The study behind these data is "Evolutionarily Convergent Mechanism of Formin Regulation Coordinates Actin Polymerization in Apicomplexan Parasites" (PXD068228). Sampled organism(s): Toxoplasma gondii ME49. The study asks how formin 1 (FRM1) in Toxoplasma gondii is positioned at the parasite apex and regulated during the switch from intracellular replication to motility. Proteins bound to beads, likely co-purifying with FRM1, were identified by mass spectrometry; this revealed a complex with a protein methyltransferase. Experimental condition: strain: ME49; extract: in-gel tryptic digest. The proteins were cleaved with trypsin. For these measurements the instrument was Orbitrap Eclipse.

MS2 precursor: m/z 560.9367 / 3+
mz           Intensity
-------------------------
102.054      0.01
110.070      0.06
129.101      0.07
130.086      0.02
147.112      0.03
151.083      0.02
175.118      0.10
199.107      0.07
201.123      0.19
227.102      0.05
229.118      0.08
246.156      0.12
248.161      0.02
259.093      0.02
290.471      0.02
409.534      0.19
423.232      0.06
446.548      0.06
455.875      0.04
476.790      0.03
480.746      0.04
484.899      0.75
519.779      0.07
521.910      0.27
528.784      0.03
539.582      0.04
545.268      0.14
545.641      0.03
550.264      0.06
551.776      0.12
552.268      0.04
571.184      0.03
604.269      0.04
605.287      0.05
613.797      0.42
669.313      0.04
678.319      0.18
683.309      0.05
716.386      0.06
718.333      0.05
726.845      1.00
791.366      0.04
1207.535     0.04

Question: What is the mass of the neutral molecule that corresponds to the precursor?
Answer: 1679.788 Da [(m/z − 1.00728) × 3].

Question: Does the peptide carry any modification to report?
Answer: No, there is none to report.

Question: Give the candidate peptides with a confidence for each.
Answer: VEPEHEDNTRVEAR (confidence 99%)

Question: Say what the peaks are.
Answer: 102.054 is immonium E; 110.070 is immonium H; 175.118 is y1+; 199.107 is int(EP-CO); 201.123 is a2+; 227.102 is int(EP); 229.118 is b2+; 246.156 is y2+; 423.232 is y7++; 480.746 is y8++; 484.899 is y12+++; 545.268 is y9++; 604.269 is b10++; 605.287 is y10-NH3++; 613.797 is y10++; 669.313 is y11-H2O++; 678.319 is y11++; 726.845 is y12++; 791.366 is y13++; 1207.535 is b10+